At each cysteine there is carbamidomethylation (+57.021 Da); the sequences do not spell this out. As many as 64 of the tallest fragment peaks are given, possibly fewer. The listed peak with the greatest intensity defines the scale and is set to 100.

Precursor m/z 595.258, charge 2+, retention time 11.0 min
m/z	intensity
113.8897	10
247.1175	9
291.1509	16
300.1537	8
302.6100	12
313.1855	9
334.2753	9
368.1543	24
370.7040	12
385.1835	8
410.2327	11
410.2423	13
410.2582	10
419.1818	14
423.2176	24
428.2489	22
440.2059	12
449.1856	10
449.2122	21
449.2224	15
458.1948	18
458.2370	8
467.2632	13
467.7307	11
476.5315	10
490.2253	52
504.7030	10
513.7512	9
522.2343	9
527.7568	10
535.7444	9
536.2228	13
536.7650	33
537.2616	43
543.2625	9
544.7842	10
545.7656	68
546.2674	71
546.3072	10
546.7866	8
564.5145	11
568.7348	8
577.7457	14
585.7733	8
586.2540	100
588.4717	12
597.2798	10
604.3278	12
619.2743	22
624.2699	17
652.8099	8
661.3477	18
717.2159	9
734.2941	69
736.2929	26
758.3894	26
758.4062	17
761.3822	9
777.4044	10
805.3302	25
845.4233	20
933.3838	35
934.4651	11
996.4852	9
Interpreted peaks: [(368.1543, "b3-NH3"), (385.1835, "b3"), (419.1818, "y3"), (458.1948, "y8-H2O²⁺"), (490.2253, "y4"), (586.2540, "parent-H2O²⁺"), (619.2743, "y5"), (734.2941, "y6"), (805.3302, "y7"), (933.3838, "y8")]
Candidates, best first:
* QQQADEAEDR | 99%
Monoisotopic mass: 1188.5007 Da
Bonds covered: 6 of 9
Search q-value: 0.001
Taxon: Homo sapiens
Termini: one end was not made by the enzyme
Order taken from the database: E8-R10

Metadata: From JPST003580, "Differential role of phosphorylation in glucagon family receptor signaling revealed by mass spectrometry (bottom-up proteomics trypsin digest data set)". The sample derives from Homo sapiens. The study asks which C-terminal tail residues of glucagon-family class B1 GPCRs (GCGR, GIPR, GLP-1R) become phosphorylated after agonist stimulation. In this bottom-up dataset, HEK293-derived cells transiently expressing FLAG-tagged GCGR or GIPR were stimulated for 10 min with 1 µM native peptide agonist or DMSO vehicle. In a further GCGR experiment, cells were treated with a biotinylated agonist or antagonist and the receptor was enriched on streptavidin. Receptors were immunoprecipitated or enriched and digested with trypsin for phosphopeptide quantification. Sample conditions: strain: FreeStyle 293-F; material: cells; treatment: glucagon (1-29); dose: 1 µM; time: 10 min. The sample was digested using trypsin.